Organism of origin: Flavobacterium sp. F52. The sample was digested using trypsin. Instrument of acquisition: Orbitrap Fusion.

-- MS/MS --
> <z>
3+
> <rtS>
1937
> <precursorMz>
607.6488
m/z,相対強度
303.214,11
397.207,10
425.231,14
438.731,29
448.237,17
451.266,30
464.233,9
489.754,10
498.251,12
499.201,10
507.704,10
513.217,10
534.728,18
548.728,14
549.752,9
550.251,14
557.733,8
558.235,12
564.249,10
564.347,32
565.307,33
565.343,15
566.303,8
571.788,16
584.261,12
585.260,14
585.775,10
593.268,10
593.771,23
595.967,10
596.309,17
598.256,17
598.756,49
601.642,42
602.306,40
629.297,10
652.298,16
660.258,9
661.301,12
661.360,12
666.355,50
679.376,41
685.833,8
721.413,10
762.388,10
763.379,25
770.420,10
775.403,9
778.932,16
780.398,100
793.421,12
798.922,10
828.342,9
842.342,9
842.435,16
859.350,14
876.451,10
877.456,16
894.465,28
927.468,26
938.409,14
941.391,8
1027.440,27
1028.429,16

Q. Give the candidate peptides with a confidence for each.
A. HSLLLN(+0.98)NTFNTFDRK
Estimated probability: 0.99

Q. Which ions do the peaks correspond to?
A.
mz,ion
303.214,y2
565.307,y4
666.355,y5
780.398,y6
927.468,y7
464.233,y7(2+)
571.788,y9(2+)
629.297,y10(2+)
685.833,y11(2+)
798.922,y13(2+)
842.435,y14(2+)
451.266,b4
564.347,b5
679.376,b6
793.421,b7
397.207,b7(2+)
894.465,b8
762.388,y6-H2O
763.379,y6-NH3
661.360,b6-H2O
775.403,b7-H2O
876.451,b8-H2O
438.731,b8-H2O(2+)
601.642,p-H2O(3+)

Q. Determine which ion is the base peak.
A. m/z 780.398, ion y6, the last 6 residues (NTFDRK), charge 1+.